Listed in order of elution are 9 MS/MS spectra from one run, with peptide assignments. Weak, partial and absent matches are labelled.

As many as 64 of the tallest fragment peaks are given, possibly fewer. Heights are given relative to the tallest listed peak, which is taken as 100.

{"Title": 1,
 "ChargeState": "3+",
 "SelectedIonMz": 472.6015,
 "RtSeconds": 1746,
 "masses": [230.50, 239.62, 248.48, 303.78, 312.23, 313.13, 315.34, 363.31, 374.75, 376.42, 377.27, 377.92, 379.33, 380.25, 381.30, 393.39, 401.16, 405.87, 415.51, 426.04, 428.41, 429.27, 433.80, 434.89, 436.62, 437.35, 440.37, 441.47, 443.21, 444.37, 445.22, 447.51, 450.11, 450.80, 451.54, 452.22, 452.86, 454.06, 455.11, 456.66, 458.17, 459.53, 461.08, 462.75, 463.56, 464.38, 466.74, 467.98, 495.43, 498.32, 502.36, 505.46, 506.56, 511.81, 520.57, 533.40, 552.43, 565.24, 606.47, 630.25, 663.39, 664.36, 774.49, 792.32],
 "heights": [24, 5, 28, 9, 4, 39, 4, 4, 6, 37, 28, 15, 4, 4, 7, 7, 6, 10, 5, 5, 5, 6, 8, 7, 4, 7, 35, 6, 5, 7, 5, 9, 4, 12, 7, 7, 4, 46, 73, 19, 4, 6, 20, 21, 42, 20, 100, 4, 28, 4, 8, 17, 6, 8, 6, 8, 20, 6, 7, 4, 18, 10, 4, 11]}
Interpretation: K(tmt)HEEGTEK(tmt)
Est. probability: 40%
Other possibilities: (tmt)-KHEEGTEK(tmt) (35%)
Neutral mass: 1414.783 Da
Peak annotations (best match): 466.74 precursor-18(3+) | 313.13 b3(2+) | 376.42 y1 | 495.43 b2 | 248.48 b2(2+) | 456.66 b6(2+) | 663.39 y4 | 505.46 y2 | 792.32 y5 | 405.87 b5(2+) | 664.36 y4 13C | 303.78 y3(2+) or b3-18(2+) | 447.51 b6-18(2+) | 511.81 b7-18(2+) | 506.56 y2 13C

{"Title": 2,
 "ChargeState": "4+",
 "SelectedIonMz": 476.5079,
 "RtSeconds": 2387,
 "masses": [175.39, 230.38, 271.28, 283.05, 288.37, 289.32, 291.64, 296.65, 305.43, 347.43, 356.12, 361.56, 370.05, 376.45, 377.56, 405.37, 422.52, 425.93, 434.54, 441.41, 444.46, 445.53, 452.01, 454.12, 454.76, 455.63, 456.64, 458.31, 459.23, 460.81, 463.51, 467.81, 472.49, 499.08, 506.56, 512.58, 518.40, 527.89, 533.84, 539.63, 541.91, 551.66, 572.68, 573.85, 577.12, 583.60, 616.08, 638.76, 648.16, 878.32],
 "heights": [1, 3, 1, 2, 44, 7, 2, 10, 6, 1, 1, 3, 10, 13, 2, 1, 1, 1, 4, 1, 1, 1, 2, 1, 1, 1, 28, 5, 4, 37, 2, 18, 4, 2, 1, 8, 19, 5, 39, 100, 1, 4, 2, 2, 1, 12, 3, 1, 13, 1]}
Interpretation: K(tmt)NHEEEM(ox)K(tmt)DLR
Est. probability: 60%
Other possibilities: (tmt)-KNHEEEM(ox)K(tmt)DLR (20%)
Neutral mass: 1902.002 Da
Peak annotations (best match): 539.63 b9(3+) | 288.37 y2 | 648.16 y8(2+) | 583.60 y7(2+) | 370.05 b4(2+) | 305.43 b3(2+) | 434.54 b5(2+) | 499.08 b6(2+)

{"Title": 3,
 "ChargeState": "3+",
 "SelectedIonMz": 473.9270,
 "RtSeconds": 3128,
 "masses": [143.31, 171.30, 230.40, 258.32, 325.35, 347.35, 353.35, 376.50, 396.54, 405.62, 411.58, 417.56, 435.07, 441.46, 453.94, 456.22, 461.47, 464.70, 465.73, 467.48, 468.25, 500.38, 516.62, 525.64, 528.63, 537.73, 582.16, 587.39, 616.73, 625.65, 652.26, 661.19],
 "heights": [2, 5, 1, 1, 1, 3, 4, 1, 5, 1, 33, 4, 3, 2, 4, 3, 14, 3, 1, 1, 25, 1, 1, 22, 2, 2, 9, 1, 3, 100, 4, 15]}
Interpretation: VASLEESK(tmt)GDR
Est. probability: 99%
Theoretical neutral mass: 1418.7568 Da
Neutral mass: 1418.759 Da
Peak annotations: 625.65 y9(2+) | 411.58 y9-18(3+) or y9-17(3+) | 468.25 precursor-18(3+) | 525.64 y7(2+) | 661.19 y10(2+) | 582.16 y8(2+) | 396.54 y5(2+) | 171.30 b2 | 347.35 y3

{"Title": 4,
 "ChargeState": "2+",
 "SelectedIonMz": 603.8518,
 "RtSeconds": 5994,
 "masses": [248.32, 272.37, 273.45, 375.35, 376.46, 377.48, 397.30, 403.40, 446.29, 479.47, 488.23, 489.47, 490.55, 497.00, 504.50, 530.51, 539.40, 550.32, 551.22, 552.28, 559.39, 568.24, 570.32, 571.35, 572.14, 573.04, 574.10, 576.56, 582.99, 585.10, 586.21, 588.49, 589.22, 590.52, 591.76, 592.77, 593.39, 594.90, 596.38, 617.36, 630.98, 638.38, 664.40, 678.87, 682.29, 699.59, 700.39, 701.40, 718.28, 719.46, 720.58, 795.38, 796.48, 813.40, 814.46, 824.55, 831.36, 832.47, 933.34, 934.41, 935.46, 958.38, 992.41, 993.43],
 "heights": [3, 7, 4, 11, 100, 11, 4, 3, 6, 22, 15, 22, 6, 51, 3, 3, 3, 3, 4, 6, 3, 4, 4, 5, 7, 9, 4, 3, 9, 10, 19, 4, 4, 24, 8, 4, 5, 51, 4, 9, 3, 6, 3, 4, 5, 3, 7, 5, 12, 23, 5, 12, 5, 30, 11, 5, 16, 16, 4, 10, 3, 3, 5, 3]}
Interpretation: TIC(cam)IETIK(tmt)
Est. probability: 99%
Theoretical neutral mass: 1205.6893 Da
Neutral mass: 1205.689 Da
Peak annotations: 376.46 y1 | 594.90 precursor-18(2+) | 497.00 y6(2+) | 813.40 b7-18 | 590.52 y3 | 719.46 y4 | 489.47 y2 | 832.47 y5 | 831.36 b7 | 488.23 b4 | 718.28 b6 | 375.35 b3 | 814.46 b7-18 13C | 377.48 y1 13C | 617.36 b5 | 700.39 b6-18 | 490.55 y2 13C | 720.58 y4 13C

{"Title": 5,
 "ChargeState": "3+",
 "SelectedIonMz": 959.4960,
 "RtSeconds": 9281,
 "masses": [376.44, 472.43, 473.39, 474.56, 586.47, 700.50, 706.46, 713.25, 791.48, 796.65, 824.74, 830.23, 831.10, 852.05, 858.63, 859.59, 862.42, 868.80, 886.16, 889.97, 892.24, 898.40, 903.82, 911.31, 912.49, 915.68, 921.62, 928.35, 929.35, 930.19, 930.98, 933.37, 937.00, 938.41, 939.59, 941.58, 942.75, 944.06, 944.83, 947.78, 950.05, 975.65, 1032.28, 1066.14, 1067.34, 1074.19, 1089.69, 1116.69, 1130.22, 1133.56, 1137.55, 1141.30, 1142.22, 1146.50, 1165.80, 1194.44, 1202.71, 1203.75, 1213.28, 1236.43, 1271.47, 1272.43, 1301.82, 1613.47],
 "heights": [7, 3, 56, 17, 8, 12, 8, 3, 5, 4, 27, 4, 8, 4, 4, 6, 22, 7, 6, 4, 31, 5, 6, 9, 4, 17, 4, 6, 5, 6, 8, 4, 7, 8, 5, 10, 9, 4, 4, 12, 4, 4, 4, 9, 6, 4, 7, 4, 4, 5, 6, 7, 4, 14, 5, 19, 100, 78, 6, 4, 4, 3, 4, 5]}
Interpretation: EITQIQDTNDINDITYADLNLPK(tmt)
Est. probability: 99%
Theoretical neutral mass: 2875.4654 Da
Neutral mass: 2875.466 Da
Peak annotations: 1202.71 b21(2+) | 473.39 y2 | 474.56 y2 13C | 1146.50 y18(2+) or b20(2+) | 700.50 y4 | 586.47 y3 | 376.44 y1 | 796.65 y5-17 | 1271.47 b11 | 713.25 b6 | 1272.43 b11 13C | 472.43 b4

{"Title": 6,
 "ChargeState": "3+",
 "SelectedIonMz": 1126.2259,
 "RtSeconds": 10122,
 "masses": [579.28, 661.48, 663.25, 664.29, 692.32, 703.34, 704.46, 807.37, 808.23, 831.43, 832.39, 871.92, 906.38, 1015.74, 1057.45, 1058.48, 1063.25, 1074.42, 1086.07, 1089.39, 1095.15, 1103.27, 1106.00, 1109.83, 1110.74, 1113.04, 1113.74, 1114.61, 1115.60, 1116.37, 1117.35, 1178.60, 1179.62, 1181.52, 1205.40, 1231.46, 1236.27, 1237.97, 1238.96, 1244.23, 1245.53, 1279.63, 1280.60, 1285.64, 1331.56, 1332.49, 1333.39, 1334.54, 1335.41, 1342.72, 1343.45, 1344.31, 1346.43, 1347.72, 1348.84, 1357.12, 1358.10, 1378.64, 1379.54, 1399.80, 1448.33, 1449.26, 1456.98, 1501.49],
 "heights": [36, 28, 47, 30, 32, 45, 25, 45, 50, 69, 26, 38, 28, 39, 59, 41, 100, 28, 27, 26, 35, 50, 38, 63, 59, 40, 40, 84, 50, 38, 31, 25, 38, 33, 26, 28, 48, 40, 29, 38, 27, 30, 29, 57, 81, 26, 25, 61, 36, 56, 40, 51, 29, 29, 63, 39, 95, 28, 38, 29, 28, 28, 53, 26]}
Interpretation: (tmt)-EGSLSPASVSSDTLSDLGISGLQDGLAFHMR
Est. probability: 70%
Neutral mass: 3375.656 Da
Peak annotations: 1331.56 y12 | 831.43 y7 | 1057.45 b9 | 808.23 y15(2+) | 703.34 b5 | 1058.48 b9 13C | 1346.43 b12 | 661.48 y5 | 1074.42 y9 | 1231.46 b11 | 1501.49 y14 or y30-17(2+) | 1332.49 y12 13C | 832.39 y7 13C | 704.46 b5 13C

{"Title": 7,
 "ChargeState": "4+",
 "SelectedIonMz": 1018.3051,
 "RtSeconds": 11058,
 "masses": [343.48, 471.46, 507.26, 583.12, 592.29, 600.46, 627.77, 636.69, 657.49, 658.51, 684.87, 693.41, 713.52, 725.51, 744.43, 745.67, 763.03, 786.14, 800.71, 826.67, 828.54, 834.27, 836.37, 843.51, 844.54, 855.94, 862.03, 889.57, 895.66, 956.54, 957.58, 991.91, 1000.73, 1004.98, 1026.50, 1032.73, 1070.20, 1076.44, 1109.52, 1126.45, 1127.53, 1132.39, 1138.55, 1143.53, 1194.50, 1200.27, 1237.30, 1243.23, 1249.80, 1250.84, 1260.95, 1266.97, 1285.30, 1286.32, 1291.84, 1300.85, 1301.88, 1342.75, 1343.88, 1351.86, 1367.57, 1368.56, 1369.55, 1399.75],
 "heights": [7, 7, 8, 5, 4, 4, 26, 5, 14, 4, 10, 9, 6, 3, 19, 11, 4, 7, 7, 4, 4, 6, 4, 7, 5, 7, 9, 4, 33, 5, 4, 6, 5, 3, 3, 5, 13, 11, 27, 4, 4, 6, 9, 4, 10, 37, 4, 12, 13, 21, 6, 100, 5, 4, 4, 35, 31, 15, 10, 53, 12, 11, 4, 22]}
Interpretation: (tmt)-SSPVIIDASTAIDAPSNLRFLTTTPNSLLVSWQAPR at M+2
Est. probability: 85%
Other possibilities: (tmt)-SSPVIIDASTAIDAPSN(deam)LRFLTTTPNSLLVSWQAPR at M+1 (10%)
Theoretical neutral mass: 4067.1894 Da
Neutral mass: 4069.191 Da (M+2 peak)
Peak annotations (best match): 1300.85 b23(2+) | 895.66 y24(3+) | 1399.75 b25(2+) or y25(2+) | 744.43 y6 | 657.49 y5 | 1249.80 y22(2+) | 1367.57 y12 | 1368.56 y12 13C | 684.87 y12(2+) | 1138.55 y10-18 | 843.51 y7 | 713.52 b5 | 956.54 y8 | 1285.30 y23(2+) | 844.54 y7 13C | 957.58 y8 13C | 658.51 y5 13C | 600.46 b4 | 826.67 b6

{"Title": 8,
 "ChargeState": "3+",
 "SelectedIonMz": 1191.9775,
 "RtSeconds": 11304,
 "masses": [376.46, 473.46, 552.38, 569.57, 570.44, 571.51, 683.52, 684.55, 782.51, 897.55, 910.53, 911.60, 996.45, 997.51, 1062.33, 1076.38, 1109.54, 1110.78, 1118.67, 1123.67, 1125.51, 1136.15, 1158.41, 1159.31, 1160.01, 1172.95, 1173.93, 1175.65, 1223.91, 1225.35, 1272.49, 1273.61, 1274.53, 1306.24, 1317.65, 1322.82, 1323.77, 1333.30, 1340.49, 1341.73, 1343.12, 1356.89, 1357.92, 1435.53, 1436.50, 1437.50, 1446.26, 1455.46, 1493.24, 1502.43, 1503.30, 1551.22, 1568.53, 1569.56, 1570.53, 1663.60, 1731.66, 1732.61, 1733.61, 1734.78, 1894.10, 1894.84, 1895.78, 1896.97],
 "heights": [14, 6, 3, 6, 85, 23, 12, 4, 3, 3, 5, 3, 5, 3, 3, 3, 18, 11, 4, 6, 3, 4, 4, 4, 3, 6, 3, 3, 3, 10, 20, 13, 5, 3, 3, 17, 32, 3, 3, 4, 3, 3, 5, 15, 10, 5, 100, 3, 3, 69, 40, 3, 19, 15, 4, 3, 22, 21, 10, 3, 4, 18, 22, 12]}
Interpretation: (tmt)-TIYSEQEIFDIYYPTEQVTIQVLPPK(tmt) at M+1
Est. probability: 85%
Theoretical neutral mass: 3571.9107 Da
Neutral mass: 3572.911 Da (M+1 peak)
Peak annotations: 570.44 y3 | 1502.43 b23(2+) | 571.51 y3 13C | 1731.66 b12 | 1895.78 b13 13C | 1732.61 b12 13C | 1568.53 b11 | 1894.84 b13 | 1322.82 b9-18 or b20-18(2+) | 1569.56 b11 13C | 376.46 y1 | 683.52 y4 | 1225.35 b18(2+) | 473.46 y2 | 910.53 y6 | 996.45 b14(2+) | 684.55 y4 13C | 911.60 y6 13C | 1493.24 b23-18(2+) | 1340.49 b9 | 552.38 y3-18 | 1223.91 y9 | 782.51 y5

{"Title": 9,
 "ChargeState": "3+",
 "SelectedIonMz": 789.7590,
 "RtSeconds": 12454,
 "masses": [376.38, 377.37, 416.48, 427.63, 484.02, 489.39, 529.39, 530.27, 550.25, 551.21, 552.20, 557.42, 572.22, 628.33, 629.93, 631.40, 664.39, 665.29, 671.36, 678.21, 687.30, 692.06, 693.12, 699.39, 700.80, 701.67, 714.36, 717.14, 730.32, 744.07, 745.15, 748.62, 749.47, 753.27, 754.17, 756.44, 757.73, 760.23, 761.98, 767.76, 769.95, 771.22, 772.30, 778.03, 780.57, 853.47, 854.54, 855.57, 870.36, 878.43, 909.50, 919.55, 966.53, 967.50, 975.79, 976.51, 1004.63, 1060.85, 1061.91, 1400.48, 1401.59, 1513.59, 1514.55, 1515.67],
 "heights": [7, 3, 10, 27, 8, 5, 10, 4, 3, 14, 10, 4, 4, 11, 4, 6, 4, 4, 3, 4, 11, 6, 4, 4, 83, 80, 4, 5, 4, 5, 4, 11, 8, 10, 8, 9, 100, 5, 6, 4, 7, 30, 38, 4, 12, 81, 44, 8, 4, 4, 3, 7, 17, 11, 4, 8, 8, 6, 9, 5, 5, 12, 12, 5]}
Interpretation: (tmt)-ELFEEFDNFLPGAVIGIAR at M+1
Est. probability: 99%
Theoretical neutral mass: 2365.2521 Da
Neutral mass: 2366.255 Da (M+1 peak)
Peak annotations: 757.73 b10(2+) | 700.80 b9(2+) | 853.47 y9 | 854.54 y9 13C | 427.63 y9(2+) | 966.53 y10 | 1513.59 b10 | 1514.55 b10 13C | 748.62 b10-18(2+) or b4 | 967.50 y10 13C | 628.33 y6 | 416.48 y4 | 529.39 y5 | 756.44 y8 | 484.02 y10(2+) | 919.55 b14(2+) | 1400.48 b9 | 1401.59 b9 13C | 557.42 y11(2+) | 699.39 y7 | 730.32 b4-18 | 530.27 y5 13C

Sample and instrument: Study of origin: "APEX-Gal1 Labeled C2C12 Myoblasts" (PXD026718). Sample: Mus musculus. Recorded for this sample: strain: C2C12; material: myoblast cells; treatment: APEX-galectin-1 proximity labeling; extract: streptavidin enrichment of biotinylated proteins. Digestion of the proteins employed trypsin. Setup: Orbitrap Fusion, CID. Fragment masses are of low resolution, good to about 0.5 m/z.